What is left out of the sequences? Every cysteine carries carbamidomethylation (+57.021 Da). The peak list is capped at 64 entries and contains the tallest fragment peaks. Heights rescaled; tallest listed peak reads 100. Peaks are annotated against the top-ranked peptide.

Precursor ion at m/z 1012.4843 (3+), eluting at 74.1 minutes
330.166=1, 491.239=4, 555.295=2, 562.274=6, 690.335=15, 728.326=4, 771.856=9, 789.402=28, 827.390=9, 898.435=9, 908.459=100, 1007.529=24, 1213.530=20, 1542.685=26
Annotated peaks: y5 at 555.295; y9 at 908.459; y10 at 1007.529; b3 at 330.166; b7 at 728.326; b8 at 827.390; b9 at 898.435; b12 at 1213.530; b15 at 1542.685; b15++ at 771.856; int(PGQAH) at 491.239; int(PGQAHA) at 562.274
ID: IESSSSHVAEGETLDLNCVVPGQAHAQVT (strong)
Modified residues: only the fixed ones | Calculated mass: 3034.4302 Da | Share of listed intensity explained: 83% | Cleavages seen: 9 of 28 | Residues whose order the peaks leave open: I1-S3, S4-H7, E10-E12, T13-D15, L16-V19, P21-A24, H25-T29

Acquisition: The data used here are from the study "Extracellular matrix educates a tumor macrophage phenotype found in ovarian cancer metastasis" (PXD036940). Species of origin: Homo sapiens. Sample details: clinical group: ovarian cancer metastasis; extract: ECM enrichment, urea solubilization, trypsin digest. Enzyme: trypsin. Acquisition instrument: Q Exactive.